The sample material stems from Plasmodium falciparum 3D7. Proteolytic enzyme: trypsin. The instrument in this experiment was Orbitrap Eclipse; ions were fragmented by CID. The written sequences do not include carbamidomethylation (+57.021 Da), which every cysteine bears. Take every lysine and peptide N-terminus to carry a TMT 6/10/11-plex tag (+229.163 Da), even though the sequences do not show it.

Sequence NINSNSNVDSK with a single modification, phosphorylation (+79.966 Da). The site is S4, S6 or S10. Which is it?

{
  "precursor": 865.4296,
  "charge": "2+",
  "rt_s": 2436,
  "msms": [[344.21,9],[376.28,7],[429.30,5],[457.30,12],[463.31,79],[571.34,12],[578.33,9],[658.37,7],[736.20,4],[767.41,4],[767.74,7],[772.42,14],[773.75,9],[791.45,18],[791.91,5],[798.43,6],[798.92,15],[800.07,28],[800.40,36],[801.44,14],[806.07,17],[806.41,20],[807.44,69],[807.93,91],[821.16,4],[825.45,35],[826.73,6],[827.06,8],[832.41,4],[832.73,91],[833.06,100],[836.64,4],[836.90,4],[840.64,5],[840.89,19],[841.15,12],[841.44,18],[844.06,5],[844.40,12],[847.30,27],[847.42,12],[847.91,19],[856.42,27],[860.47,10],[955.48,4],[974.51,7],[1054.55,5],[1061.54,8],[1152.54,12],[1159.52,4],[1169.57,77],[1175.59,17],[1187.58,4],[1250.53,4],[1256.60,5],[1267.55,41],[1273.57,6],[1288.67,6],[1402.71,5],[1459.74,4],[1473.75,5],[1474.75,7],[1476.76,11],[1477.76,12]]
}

The observation of b_4 at 658.37 and b_5 at 772.42 is consistent with S6 and inconsistent with S4. Placement on S6 fits y_2 at 463.31, y_5 at 791.45 and b_9 at 1267.55; placement on S10 does not. The modification is assigned to S6: NINSNS[Phospho]NVDSK.

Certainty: confident
Labelled peaks:
* 344.21 = b_1
* 376.28 = y_1
* 429.30 = a_2
* 457.30 = b_2
* 463.31 = y_2
* 571.34 = b_3
* 578.33 = y_3
* 658.37 = b_4
* 772.42 = b_5
* 791.45 = y_5
* 841.44 = b_6-H3PO4
* 856.42 = precursor-H2O++
* 860.47 = y_6-H3PO4
* 955.48 = b_7-H3PO4
* 974.51 = y_7-H3PO4
* 1054.55 = b_8-H3PO4
* 1061.54 = y_8-H3PO4
* 1159.52 = y_8
* 1169.57 = b_9-H3PO4
* 1175.59 = y_9-H3PO4
* 1250.53 = b_9-NH3
* 1256.60 = b_10-H3PO4
* 1267.55 = b_9
* 1273.57 = y_9
* 1288.67 = y_10-H3PO4